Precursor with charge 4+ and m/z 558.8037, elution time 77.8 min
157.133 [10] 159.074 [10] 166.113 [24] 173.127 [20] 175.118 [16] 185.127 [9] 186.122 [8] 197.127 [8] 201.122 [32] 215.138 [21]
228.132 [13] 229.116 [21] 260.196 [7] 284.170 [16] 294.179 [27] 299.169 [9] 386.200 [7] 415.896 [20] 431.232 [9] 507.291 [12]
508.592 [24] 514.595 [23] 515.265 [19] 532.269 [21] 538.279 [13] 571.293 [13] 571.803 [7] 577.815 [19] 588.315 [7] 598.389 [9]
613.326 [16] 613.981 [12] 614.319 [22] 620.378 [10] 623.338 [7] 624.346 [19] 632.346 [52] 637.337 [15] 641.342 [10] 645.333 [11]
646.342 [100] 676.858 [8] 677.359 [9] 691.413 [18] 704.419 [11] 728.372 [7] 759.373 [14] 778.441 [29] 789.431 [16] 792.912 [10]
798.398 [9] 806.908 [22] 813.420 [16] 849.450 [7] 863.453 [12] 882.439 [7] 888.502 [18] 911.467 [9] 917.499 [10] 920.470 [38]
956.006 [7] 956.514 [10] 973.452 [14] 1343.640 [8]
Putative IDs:
* EIVRDIQRSGHYSALNVFK (0.99)
PTMs: none; Bond coverage: 9 of 18; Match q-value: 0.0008; Neutral mass: 2231.186 Da
Fragment annotation:
| m/z | ion |
|---|---|
| 646.34 | b11 2+ |
| 920.47 | b16 2+ |
| 201.12 | int(DI-CO) |
| 778.44 | y7 |
| 294.18 | y2 |
| 514.60 | b13 3+ |
| 806.91 | b14 2+ |
| 614.32 | b16 3+ isotope |
| 229.12 | int(DI) |
| 215.14 | a2 |
| 577.82 | b10 2+ |
| 691.41 | y6 |
| 613.33 | b5 |
| 637.34 | b11-H2O 2+ |
| 538.28 | b14 3+ |
| 228.13 | int(LN) |
| 507.29 | y4 |
| 613.98 | b16 3+ |
| 863.45 | b15 2+ |
| 620.38 | y5 |
| 157.13 | int(AL-CO) |
| 159.07 | int(SA) |
| 431.23 | b11 3+ |
| 798.40 | b14-NH3 2+ |
| 911.47 | b16-H2O 2+ |
| 299.17 | int(ALN) |
| 185.13 | int(AL) |
| 197.13 | y3 2+ |
| 386.20 | int(SALN) |

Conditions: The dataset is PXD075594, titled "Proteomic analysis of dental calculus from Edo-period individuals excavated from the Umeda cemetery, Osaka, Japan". Palaeoproteomic analysis of dental calculus from premodern commoners buried in an urban cemetery, used to identify dietary proteins and assess the accessibility of food items. Calculus from each individual was extracted separately, and EDTA and pellet fractions were analysed by LC-MS/MS alongside bone collagen stable isotope analysis. The peptides come from proteins digested with trypsin. Fragment spectra were generated by HCD and measured on Q Exactive Plus.